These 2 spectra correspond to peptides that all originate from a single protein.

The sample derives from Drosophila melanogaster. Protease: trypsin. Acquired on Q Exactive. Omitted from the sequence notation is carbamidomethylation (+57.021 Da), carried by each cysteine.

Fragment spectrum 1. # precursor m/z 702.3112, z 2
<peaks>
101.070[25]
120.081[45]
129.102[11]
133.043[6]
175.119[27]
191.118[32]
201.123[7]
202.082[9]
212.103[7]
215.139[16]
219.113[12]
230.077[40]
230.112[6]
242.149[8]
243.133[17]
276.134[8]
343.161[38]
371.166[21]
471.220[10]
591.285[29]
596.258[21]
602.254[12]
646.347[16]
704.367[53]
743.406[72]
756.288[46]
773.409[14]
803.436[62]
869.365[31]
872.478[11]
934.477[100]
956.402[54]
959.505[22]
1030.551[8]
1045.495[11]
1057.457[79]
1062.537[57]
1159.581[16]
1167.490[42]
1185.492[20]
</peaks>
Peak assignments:
101.070 → immonium Q
120.081 → immonium F
133.043 → immonium C(cam)
175.119 → y(1)+
191.118 → a(2)+
219.113 → b(2)+
596.258 → y(4)+
756.288 → y(5)+
869.365 → y(6)+
956.402 → y(7)+
1057.457 → y(8)+
1167.490 → y(9)-H2O+
1185.492 → y(9)+
Assignment: AFQTSLCNCFR [0.99]
Probably co-isolated: NDLQMVINSTNR, charge 2, m/z 702.85; its peaks: b(2)+ 230.077, b(3)+ 343.161, b(4)+ 471.220, y(5)+ 591.285, b(5)+ 602.254, y(6)+ 704.367, y(7)+ 803.436, y(8)+ 934.477, y(9)+ 1062.537

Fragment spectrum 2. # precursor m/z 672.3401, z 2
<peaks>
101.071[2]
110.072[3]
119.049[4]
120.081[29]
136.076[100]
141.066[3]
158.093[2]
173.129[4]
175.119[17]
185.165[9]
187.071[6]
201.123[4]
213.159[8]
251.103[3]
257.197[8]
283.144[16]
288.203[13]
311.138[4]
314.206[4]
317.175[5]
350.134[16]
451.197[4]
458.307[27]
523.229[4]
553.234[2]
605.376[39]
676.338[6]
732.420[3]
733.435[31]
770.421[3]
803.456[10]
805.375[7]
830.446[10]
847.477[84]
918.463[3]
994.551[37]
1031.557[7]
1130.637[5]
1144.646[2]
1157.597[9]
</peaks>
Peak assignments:
101.071 → immonium Q
120.081 → immonium F
136.076 → immonium Y
158.093 → y(1)-NH3+
175.119 → y(1)+
187.071 → b(2)+
283.144 → int(YF-CO)
288.203 → y(2)+
311.138 → int(YF)
350.134 → b(3)+
458.307 → y(4)+
605.376 → y(5)+
733.435 → y(6)+
830.446 → y(7)-NH3+
847.477 → y(7)+
994.551 → y(8)+
Assignment: ADYFNQFGIIR [0.99]

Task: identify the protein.
Glucose-6-phosphate 1-dehydrogenase (G6pdl, Q9VNW4).

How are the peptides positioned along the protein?
AFQTSLCNCFR (166-176), ADYFNQFGIIR (232-242).

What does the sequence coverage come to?
They cover 22 of 533 residues (4%).